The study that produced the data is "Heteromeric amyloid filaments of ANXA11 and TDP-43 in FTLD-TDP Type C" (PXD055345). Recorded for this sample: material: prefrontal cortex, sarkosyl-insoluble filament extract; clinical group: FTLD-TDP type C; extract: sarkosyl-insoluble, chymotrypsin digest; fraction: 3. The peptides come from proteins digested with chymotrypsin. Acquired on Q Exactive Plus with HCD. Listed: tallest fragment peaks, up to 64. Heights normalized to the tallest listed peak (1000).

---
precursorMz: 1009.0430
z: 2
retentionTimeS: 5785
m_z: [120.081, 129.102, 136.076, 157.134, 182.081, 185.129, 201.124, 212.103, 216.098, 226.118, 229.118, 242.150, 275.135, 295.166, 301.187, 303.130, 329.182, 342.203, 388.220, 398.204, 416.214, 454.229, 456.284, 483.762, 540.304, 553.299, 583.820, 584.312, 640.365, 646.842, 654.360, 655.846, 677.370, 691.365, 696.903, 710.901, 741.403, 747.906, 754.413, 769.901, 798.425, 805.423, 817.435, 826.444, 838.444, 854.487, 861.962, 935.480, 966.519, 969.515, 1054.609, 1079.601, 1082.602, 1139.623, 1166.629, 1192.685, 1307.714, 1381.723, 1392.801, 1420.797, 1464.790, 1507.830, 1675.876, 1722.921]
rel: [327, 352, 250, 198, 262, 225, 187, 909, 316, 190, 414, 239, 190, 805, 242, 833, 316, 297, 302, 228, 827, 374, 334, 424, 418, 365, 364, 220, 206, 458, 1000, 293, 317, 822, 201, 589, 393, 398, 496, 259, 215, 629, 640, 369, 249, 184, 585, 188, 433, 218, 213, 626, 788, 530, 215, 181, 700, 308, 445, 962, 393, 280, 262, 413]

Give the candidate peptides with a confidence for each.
{"LDIPNPRYLGPAISSGAIY": 0.99}

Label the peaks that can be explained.
- y1, 182.081
- y2, 295.166
- y10, 935.480
- y14, 1464.790
- y16, 1675.876
- y16^2, 838.444
- b2, 229.118
- b3, 342.203
- b5, 553.299
- b8, 969.515
- b9, 1082.602
- b10, 1139.623
- b12, 1307.714
- b12^2, 654.360
- b13, 1420.797
- b13^2, 710.901
- b14, 1507.830
- b14^2, 754.413
- b16^2, 826.444
- b17, 1722.921
- b17^2, 861.962
- b16-H2O^2, 817.435
- a2, 201.124
- a9, 1054.609
- a13, 1392.801
- int(AI-CO), 157.134
- int(AI), 185.129
- int(PN), 212.103
- int(SGA), 216.098
- int(GPA), 226.118
- int(GAI), 242.150
- int(SSGA), 303.130
- int(SGAI), 329.182
- int(PNPRYL), 741.403
- immonium Y, 136.076